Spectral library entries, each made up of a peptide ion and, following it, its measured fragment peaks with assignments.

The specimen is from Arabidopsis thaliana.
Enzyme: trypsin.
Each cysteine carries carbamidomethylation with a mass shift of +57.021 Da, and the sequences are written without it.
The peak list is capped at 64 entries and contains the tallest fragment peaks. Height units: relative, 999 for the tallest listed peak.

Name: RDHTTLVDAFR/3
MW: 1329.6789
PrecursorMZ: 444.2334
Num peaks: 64
147.11 172
158.09 100 y1-NH3
171.11 107
175.12 404 y1
187.14 91
189.09 146
191.10 234
199.11 124
205.10 203 b3++
216.13 94
217.08 142
232.62 109
240.10 98
241.63 88
244.13 135
246.62 267 b4-H2O++
255.62 182 b4++
260.20 188
272.13 210 b2
274.14 121
275.13 183
283.14 153
284.13 221
288.14 331
297.14 695 b5-H2O++
305.16 141 y2-NH3
306.15 204 b5++
317.67 103
317.95 95
322.19 272 y2
330.68 117
345.14 116
353.68 168 b6-H2O++
355.16 107
359.03 146
362.69 90 b6++
370.23 138
388.20 222
390.20 89
393.22 632 y3
409.19 471 b3
417.72 160
418.21 190
432.23 101
476.26 559
482.24 100
483.30 184
491.23 86
492.23 90 b4-H2O
501.23 167
508.25 999 y4
520.23 123
567.26 121
577.31 680
593.28 210 b5-H2O
607.32 798 y5
611.29 221 b5
696.38 106 a6
706.37 129 b6-H2O
720.40 451 y6
724.38 637 b6
821.45 200 y7
835.41 131
852.44 111
Match probability: 99%

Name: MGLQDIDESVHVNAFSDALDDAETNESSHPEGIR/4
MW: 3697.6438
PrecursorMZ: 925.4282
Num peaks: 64
171.11 82 int(GL)
175.12 204 y1
189.07 371 b2
228.13 181
242.15 97 int(LQ)
244.09 149 int(QD)
263.14 80
274.10 87 int(SDA)
297.13 157
299.17 116 int(GLQ)
302.15 220 b3
319.18 91
345.22 192 y3
414.20 141 int(GLQD)
430.21 80 b4
545.24 150 b5
565.26 114
571.32 999 y5
613.79 148 y11++
667.32 106
678.32 114 y12++
708.37 196 y6
771.34 159 y14++
795.41 188 y7
796.36 98
828.86 175 y15++
829.39 197
864.43 88 y8-H2O
871.40 117
882.44 344 y8
885.40 90 y16++
895.42 83
920.92 121 y17++
933.43 93
978.43 82 y18++
1011.48 193 y9
1014.45 187 y28+++
1021.94 132 y19++
1047.45 100
1086.47 99 y20-H2O++
1090.49 181 y30+++
1095.51 97
1107.52 171 y10-H2O
1125.52 243 y10
1127.50 127
1128.55 102
1133.51 88
1160.54 100
1188.02 190 y22++
1208.57 109 y11-H2O
1226.57 347 y11
1237.54 110 y23++
1270.57 176
1306.07 89 y24++
1306.59 146 b12-H2O
1314.63 81
1355.61 184 y12
1383.66 81
1426.63 115 y13
1427.66 86
1500.67 128
1541.67 85 y14
1580.74 106
1656.69 105 y15
Match probability: 90%